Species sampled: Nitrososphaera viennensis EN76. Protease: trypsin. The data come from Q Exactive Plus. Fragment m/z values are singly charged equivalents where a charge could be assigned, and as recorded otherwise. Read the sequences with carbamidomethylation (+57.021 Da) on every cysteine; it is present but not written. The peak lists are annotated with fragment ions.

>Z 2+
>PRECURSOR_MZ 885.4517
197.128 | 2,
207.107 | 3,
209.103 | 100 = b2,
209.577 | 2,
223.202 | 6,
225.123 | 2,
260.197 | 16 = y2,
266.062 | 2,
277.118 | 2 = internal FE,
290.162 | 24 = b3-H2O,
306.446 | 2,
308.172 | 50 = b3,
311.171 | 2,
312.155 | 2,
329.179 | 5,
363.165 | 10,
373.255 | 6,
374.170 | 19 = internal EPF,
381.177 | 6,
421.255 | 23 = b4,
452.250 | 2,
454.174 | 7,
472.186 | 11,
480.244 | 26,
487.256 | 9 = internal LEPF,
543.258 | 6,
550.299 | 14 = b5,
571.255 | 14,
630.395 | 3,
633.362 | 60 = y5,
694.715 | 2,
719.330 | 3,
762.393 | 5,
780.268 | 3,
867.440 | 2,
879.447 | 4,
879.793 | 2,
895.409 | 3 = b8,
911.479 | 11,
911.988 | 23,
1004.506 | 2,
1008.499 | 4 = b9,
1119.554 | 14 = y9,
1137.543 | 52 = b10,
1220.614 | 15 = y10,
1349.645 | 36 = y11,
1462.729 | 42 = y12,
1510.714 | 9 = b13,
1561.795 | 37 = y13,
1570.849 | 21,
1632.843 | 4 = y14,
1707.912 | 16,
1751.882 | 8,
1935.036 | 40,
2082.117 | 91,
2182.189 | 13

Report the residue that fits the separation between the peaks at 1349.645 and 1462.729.
The interval measures 113.084 and matches leucine or isoleucine (L/I), residue mass 113.084.

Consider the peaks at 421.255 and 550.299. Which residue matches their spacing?
Subtraction gives 129.044, which matches the residue mass of glutamate (E) (129.043).

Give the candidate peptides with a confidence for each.
#1 HAVIETDELEPFEIK (confidence 99%)